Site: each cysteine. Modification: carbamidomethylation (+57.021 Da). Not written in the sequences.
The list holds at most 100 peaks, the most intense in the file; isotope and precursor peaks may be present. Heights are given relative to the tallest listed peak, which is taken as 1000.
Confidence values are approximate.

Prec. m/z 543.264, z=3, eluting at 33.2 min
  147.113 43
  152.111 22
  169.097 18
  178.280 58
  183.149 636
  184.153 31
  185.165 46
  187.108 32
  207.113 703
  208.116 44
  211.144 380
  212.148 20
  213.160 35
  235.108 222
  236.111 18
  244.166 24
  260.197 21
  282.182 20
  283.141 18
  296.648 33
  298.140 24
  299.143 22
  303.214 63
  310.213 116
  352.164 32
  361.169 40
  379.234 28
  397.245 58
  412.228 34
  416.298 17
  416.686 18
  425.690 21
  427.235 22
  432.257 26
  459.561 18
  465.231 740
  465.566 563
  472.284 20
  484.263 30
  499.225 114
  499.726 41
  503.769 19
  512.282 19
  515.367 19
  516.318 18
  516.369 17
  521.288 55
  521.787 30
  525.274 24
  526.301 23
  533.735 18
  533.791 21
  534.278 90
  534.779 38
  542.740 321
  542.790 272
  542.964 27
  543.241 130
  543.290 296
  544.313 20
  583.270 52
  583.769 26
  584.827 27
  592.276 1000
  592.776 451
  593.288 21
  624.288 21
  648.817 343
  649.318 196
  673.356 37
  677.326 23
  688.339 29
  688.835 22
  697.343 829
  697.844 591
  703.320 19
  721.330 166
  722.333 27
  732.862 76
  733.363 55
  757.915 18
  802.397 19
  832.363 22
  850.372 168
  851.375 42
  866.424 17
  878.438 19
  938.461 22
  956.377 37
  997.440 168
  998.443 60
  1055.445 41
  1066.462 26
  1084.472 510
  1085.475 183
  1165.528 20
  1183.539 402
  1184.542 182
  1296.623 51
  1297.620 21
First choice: YAPIVSFEECERK
Conf.: firm, 99%
Calculated monoisotopic mass: 1626.7712 Da | Bond coverage: 12 of 12 | Source protein: Uveal autoantigen with coiled-coil domains and ankyrin repeats (UACA, Q9BZF9) | Position in protein: 985-997 | Species: Homo sapiens | Measured neutral mass: 1626.770 Da
Peaks accounted for:
| m/z | ion |
|---|---|
| 147.113 | y1 |
| 152.111 | y2++ |
| 169.097 | int AP |
| 183.149 | int PI-CO |
| 184.153 | int PI-CO isotope |
| 185.165 | int IV-CO |
| 187.108 | int VS |
| 207.113 | a2 |
| 208.116 | a2 isotope |
| 211.144 | int PI |
| 212.148 | int PI isotope |
| 213.160 | int IV |
| 235.108 | b2 |
| 236.111 | b2 isotope |
| 282.182 | int API |
| 296.648 | y4++ |
| 303.214 | y2 |
| 310.213 | int PIV |
| 352.164 | y5-H2O++ |
| 361.169 | y5++ |
| 397.245 | int PIVS |
| 416.686 | y6-H2O++ |
| 425.690 | y6++ |
| 427.235 | b4-H2O |
| 432.257 | y3 |
| 465.231 | y11+++ |
| 465.566 | y11+++ isotope |
| 499.225 | y7++ |
| 499.726 | y7++ isotope |
| 526.301 | b5-H2O |
| 533.735 | y8-H2O++ |
| 544.313 | int PIVSF |
| 583.270 | y9-H2O++ |
| 583.769 | y9-H2O++ isotope |
| 592.276 | y9++ |
| 592.776 | y9++ isotope |
| 648.817 | y10++ |
| 649.318 | y10++ isotope |
| 673.356 | int PIVSFE |
| 688.339 | y11-H2O++ |
| 688.835 | y11-H2O++ isotope |
| 697.343 | y11++ |
| 697.844 | y11++ isotope |
| 703.320 | y5-H2O |
| 721.330 | y5 |
| 722.333 | y5 isotope |
| 732.862 | y12++ |
| 733.363 | y12++ isotope |
| 832.363 | y6-H2O |
| 850.372 | y6 |
| 851.375 | y6 isotope |
| 997.440 | y7 |
| 998.443 | y7 isotope |
| 1066.462 | y8-H2O |
| 1084.472 | y8 |
| 1085.475 | y8 isotope |
| 1165.528 | y9-H2O |
| 1183.539 | y9 |
| 1184.542 | y9 isotope |
| 1296.623 | y10 |
| 1297.620 | y10 isotope |

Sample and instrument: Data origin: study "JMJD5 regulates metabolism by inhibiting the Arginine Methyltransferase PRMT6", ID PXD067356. Organisms in this study: Homo sapiens and Mus musculus. Sample details: genotype: JMJD5 catalytically dead mutant. Proteolysis was carried out with trypsin. Instrument and fragmentation method: Orbitrap Fusion Lumos, HCD.